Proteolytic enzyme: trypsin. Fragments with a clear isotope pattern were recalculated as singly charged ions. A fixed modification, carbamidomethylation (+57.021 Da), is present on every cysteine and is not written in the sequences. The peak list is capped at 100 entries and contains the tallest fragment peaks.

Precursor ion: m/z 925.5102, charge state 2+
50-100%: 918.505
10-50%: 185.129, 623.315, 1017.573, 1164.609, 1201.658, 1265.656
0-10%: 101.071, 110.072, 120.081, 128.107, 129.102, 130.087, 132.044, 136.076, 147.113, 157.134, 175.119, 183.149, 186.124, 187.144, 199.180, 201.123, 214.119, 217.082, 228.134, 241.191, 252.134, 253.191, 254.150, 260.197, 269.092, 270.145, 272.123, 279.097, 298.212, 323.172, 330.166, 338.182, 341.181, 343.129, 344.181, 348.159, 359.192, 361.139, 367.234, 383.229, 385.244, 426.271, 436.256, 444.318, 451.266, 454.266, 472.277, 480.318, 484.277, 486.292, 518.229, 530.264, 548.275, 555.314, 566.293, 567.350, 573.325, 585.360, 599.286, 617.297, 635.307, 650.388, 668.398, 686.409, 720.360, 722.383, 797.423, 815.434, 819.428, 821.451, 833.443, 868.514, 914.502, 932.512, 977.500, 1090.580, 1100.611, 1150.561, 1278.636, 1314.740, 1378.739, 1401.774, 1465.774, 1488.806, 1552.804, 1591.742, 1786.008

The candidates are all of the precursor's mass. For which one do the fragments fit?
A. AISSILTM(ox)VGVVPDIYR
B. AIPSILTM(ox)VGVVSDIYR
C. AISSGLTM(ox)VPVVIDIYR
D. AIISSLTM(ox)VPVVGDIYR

Pick D, AIISSLTM(ox)VPVVGDIYR.

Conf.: firm, 99%
Assigned peaks:
* 136.076 = immonium Y
* 157.134 = a2
* 175.119 = y1
* 185.129 = b2
* 201.123 = int(IS)
* 272.123 = int(VGD)
* 298.212 = b3
* 338.182 = y2
* 348.159 = int(TM(ox)V)
* 367.234 = b4-H2O
* 385.244 = b4
* 451.266 = y3
* 454.266 = b5-H2O
* 472.277 = b5
* 566.293 = y4
* 567.350 = b6-H2O
* 585.360 = b6
* 623.315 = y5
* 668.398 = b7-H2O
* 686.409 = b7
* 722.383 = y6
* 815.434 = b8-H2O
* 821.451 = y7
* 833.443 = b8
* 868.514 = b9-CH4SO
* 914.502 = b9-H2O
* 918.505 = y8
* 932.512 = b9
* 1017.573 = y9
* 1100.611 = y10-CH4SO
* 1164.609 = y10
* 1201.658 = y11-CH4SO
* 1265.656 = y11
* 1314.740 = y12-CH4SO
* 1378.739 = y12
* 1401.774 = y13-CH4SO
* 1465.774 = y13
* 1488.806 = y14-CH4SO
* 1552.804 = y14